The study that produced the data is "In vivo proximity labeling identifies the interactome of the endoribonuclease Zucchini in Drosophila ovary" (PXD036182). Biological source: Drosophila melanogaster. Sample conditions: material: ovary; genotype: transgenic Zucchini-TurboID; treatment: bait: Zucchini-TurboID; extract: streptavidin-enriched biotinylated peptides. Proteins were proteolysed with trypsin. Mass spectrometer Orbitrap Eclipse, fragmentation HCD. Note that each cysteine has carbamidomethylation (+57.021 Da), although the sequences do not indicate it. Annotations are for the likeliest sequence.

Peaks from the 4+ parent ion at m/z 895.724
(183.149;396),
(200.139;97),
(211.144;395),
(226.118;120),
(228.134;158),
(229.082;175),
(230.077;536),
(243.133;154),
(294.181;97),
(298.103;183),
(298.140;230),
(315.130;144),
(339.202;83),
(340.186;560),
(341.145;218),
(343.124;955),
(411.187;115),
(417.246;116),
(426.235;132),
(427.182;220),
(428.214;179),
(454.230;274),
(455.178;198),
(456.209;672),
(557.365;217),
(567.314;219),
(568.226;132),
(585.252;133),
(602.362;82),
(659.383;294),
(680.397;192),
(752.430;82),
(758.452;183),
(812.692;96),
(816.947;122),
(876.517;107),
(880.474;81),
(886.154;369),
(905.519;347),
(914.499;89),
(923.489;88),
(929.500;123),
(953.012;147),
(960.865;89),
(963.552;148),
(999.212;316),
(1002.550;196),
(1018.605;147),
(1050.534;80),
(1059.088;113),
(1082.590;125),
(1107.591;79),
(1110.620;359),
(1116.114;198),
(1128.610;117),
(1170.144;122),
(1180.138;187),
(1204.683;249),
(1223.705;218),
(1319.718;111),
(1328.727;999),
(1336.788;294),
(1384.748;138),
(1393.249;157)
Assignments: 183.15 internal-PL-CO, 200.14 internal-NL-CO, 211.14 internal-PL, 228.13 internal-NL, 229.08 b2, 230.08 internal-DN, 243.13 internal-LE, 315.13 a3, 340.19 internal-LEP, 343.12 b3, 417.25 y5, 426.24 internal-PSLQ, 428.21 a4, 454.23 internal-NLEP, 456.21 b4, 568.23 b5-NH3, 585.25 b5, 602.36 y7, 659.38 y8, 758.45 y9, 886.15 y25+++, 905.52 y10, 953.01 y18++, 999.21 y28+++, 1002.55 y19++, 1018.61 y11, 1059.09 y20++, 1107.59 y21-NH3++, 1116.11 y21++, 1180.14 y22++, 1204.68 y12, 1319.72 y25-H2O++, 1328.73 y25++, 1393.25 y26++
Best candidate: [Acetyl]-ADNLEPLEPSLQNLVEQDSLKWIFVGGKGGVGK, probability 99%
PTMs: acetylation on the N-terminus
Formula: C161H255N41O51
Theoretical neutral mass: 3578.8621 Da
Bonds covered: 18 of 32
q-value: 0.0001
Observed mass: 3578.867 Da